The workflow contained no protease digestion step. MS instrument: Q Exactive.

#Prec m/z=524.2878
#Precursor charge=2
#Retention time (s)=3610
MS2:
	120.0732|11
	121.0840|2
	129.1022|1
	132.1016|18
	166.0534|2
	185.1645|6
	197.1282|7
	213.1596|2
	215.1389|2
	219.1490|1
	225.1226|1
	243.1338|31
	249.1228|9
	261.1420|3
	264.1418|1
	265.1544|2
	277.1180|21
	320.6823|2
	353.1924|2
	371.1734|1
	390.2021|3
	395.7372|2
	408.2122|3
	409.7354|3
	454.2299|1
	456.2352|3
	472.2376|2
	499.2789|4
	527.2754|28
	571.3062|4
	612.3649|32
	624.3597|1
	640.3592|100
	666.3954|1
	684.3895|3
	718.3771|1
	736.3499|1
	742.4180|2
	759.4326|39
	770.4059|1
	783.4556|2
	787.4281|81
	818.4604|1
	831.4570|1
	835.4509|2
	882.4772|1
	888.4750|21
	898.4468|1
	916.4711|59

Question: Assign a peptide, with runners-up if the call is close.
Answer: {"RPAMAIFEL": "near certain"}

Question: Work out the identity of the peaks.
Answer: b6 = 640.3592; b7 = 787.4281; b8 = 916.4711; a7 = 759.4326; a6 = 612.3649; y2-H2O = 243.1338; b5 = 527.2754; FE internal = 277.1180; a8 = 888.4750; y1 = 132.1016; FE-CO internal = 249.1228; a5 = 499.2789; y2 = 261.1420; b4 = 456.2352; y3 = 408.2122; y3-H2O = 390.2021; b6++ = 320.6823; b5++ = 264.1418; b7-NH3 = 770.4059; PAMA internal = 371.1734

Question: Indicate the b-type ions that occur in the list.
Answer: b4, b5, b6, b7 and b8.

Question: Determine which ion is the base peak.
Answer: Peak m/z 640.3592 -> b6: the first 6 residues (RPAMAI), charge 1+.

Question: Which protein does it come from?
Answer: Dual specificity mitogen-activated protein kinase kinase 2 (MAP2K2, P36507), residues 313 to 321.